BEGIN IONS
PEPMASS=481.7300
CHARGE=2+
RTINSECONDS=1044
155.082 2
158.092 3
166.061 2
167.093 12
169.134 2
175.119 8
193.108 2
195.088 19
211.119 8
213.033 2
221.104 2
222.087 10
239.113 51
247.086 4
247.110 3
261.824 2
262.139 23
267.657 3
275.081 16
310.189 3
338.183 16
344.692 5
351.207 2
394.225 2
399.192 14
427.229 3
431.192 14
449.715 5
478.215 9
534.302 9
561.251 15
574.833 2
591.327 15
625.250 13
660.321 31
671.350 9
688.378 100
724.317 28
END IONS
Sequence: NC[+57.0215]PGPVYR
Chance of being right: 0.99
Lower-ranked matches: none close
PTMs: carbamidomethylation on C2
Bond coverage: 5 of 7
Protein: ALK tyrosine kinase receptor (ALK, Q9UM73)
Taxon: Homo sapiens
Order taken from the database: N1-C2, P5-V6
Assignments: 688.378 y6, 338.183 y2, 275.081 b2, 591.327 y5, 534.302 y4, 671.350 y6-NH3, 175.119 y1, 344.692 y6^2, 247.086 a2, 158.092 y1-NH3, 267.657 y4^2, 155.082 PG internal

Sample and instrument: Source species: Homo sapiens. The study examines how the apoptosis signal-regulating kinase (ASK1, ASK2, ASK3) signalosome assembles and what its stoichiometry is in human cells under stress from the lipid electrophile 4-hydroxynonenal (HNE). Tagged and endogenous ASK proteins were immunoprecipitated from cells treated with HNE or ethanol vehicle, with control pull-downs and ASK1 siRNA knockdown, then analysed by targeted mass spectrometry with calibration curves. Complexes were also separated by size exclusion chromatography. Digestion of the proteins employed trypsin. Fragment ions were generated by HCD.